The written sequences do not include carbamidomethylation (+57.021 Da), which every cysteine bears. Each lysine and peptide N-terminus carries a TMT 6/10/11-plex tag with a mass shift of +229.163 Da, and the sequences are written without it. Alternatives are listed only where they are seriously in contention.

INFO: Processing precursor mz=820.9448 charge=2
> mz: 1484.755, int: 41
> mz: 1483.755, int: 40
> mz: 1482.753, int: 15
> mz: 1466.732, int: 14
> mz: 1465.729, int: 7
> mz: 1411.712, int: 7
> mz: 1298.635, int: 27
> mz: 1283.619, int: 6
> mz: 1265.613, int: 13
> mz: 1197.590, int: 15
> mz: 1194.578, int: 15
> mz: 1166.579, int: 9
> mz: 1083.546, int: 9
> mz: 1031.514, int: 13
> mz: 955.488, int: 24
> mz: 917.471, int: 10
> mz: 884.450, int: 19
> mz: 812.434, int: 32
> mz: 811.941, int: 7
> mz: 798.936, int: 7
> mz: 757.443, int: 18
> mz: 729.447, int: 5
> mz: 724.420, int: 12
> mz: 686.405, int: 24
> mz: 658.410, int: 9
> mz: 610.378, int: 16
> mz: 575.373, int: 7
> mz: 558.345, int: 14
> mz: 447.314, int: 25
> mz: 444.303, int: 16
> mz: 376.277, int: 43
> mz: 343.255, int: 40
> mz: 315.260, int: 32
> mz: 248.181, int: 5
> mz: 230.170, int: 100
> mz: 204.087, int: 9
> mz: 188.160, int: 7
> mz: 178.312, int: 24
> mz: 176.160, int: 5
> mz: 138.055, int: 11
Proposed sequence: ITNQACNYAK (99%)
Modified residues: only the fixed ones | Formula: C65[13C]8H119N17[15N]2O21S | Theoretical neutral mass: 1639.8758 Da | Error: -0.4 ppm | Matched intensity: 73% | Cleavages seen: 9 of 9 | Residues the ladder does not order: none
Assigned peaks:
> mz: 1484.755, int: 41 (none)
> mz: 1483.755, int: 40 (none)
> mz: 1482.753, int: 15 (none)
> mz: 1466.732, int: 14 (none)
> mz: 1465.729, int: 7 (none)
> mz: 1411.712, int: 7 (none)
> mz: 1298.635, int: 27 (y9)
> mz: 1283.619, int: 6 (none)
> mz: 1265.613, int: 13 (b9)
> mz: 1197.590, int: 15 (y8)
> mz: 1194.578, int: 15 (b8)
> mz: 1166.579, int: 9 (a8)
> mz: 1083.546, int: 9 (y7)
> mz: 1031.514, int: 13 (b7)
> mz: 955.488, int: 24 (y6)
> mz: 917.471, int: 10 (b6)
> mz: 884.450, int: 19 (y5)
> mz: 812.434, int: 32 (precursor-17(2+))
> mz: 811.941, int: 7 (precursor-18(2+))
> mz: 798.936, int: 7 (none)
> mz: 757.443, int: 18 (b5)
> mz: 729.447, int: 5 (a5)
> mz: 724.420, int: 12 (y4)
> mz: 686.405, int: 24 (b4)
> mz: 658.410, int: 9 (a4)
> mz: 610.378, int: 16 (y3)
> mz: 575.373, int: 7 (none)
> mz: 558.345, int: 14 (b3)
> mz: 447.314, int: 25 (y2)
> mz: 444.303, int: 16 (b2)
> mz: 376.277, int: 43 (y1)
> mz: 343.255, int: 40 (b1)
> mz: 315.260, int: 32 (a1)
> mz: 248.181, int: 5 (none)
> mz: 230.170, int: 100 (intact tag)
> mz: 204.087, int: 9 (none)
> mz: 188.160, int: 7 (none)
> mz: 178.312, int: 24 (none)
> mz: 176.160, int: 5 (none)
> mz: 138.055, int: 11 (none)

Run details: Sample from Arabidopsis thaliana. Recorded for this sample: strain: Col-4; material: seedlings; genotype: wild type; medium: half-strength Murashige and Skoog, 1% sucrose, agar; fraction: 5. For digestion, trypsin was used. Run on Orbitrap Fusion Lumos, fragmented with HCD.